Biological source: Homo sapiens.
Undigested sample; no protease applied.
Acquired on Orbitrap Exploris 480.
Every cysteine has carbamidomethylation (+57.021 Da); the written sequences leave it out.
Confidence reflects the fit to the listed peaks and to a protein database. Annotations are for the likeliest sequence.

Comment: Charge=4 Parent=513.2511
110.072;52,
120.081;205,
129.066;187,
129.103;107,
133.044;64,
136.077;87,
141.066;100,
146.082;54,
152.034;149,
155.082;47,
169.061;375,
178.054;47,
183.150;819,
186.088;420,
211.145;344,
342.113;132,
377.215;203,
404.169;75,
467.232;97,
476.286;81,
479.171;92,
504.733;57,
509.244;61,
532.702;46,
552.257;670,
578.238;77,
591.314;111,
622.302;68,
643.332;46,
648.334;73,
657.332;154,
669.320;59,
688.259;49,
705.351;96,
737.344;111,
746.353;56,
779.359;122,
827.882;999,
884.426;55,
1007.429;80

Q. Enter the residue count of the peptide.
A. 18 amino acid residues.

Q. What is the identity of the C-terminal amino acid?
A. The residue is tyrosine (Y).

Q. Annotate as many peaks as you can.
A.
y2	342.113
y3	479.171
y4	578.238
y8	1007.429
y11^2	669.320
y13^2	779.359
y14^2	827.882
y14^3	552.257
y15^2	884.426
y16^3	622.302
b2	186.088
b2-17	169.061
internal PG	155.082
internal PL-28	183.150
internal PL	211.145
internal PGYTTK	648.334
immonium H	110.072
immonium C(cam)	133.044
immonium Y	136.077

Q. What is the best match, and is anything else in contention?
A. GQPLPGYTTKGKEDVHCY, 99%

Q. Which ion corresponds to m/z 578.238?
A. What appears at m/z 578.238 is y4, namely the last 4 residues (VHCY), charge 1+.